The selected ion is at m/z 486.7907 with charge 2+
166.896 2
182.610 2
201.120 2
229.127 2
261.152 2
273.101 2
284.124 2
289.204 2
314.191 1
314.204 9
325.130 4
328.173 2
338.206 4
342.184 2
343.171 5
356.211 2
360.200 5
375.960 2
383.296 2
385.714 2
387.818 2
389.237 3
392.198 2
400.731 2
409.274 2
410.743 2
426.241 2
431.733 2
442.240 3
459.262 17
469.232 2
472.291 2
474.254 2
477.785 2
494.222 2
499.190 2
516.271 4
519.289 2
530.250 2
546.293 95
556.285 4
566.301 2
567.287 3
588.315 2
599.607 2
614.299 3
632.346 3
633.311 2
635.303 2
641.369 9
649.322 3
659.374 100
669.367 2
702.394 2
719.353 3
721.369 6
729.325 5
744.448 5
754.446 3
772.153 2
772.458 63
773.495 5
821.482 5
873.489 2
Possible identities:
#1 SLLLSVNAR (prob. 99%)
Mods: none
Calculated mass: 971.5764 Da
Precursor mass error: -9.8 ppm
Intensity explained: 71%
From protein: Neutral alpha-glucosidase AB (GANAB, Q14697)
Protein's organism: Homo sapiens
Annotation: 459.262 y(4) | 546.293 y(5) +S | 659.374 y(6) +L | 772.458 y(7) +L | 201.120 b(2) +SL | 314.204 b(3) +L | 229.127 y(2)-NH3 | 342.184 y(3)-H2O | 343.171 y(3)-NH3 | 442.240 y(4)-NH3 | 641.369 y(6)-H2O | 754.446 y(7)-H2O | 409.274 b(4)-H2O | 477.785 prec-H2O^2+

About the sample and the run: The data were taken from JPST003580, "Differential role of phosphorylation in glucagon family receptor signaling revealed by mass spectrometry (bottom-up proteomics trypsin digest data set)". The biological material was derived from Homo sapiens. Conditions of this sample: strain: FreeStyle 293-F; material: cells; treatment: vehicle (DMSO); time: 10 min. Proteins were cut into peptides with trypsin.